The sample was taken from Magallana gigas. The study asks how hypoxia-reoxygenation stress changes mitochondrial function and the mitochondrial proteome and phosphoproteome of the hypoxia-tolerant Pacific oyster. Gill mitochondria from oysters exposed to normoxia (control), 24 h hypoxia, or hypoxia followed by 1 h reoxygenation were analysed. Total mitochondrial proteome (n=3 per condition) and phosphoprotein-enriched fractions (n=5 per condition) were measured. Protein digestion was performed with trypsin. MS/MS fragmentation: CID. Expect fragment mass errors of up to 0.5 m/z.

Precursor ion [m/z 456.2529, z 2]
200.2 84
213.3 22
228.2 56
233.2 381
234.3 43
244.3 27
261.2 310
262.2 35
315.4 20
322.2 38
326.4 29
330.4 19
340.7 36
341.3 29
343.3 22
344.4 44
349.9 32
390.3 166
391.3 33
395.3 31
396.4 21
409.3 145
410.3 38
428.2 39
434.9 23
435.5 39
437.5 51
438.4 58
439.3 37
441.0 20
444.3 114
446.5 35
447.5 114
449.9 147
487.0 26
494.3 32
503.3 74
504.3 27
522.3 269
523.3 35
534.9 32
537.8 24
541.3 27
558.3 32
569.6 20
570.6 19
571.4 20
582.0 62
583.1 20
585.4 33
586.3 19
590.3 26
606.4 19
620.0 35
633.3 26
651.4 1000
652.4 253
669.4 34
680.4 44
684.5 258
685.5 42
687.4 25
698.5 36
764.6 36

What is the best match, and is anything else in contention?
FLELSFR
ID confidence: firm

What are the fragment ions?
a2 at 233.2; b2 at 261.2; y2 at 322.2; b3 at 390.3; y3 at 409.3; y3 isotope at 410.3; precursor-H2O++ at 447.5; b4 at 503.3; y4 at 522.3; y4 isotope at 523.3; b5 at 590.3; y5-H2O at 633.3; y5 at 651.4; y5 isotope at 652.4; y6 at 764.6

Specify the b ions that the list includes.
b2, b3, b4 and b5.

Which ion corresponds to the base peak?
m/z 651.4 is due to y5, that is, the last 5 residues (ELSFR), charge 1+.

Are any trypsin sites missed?
Count: 0.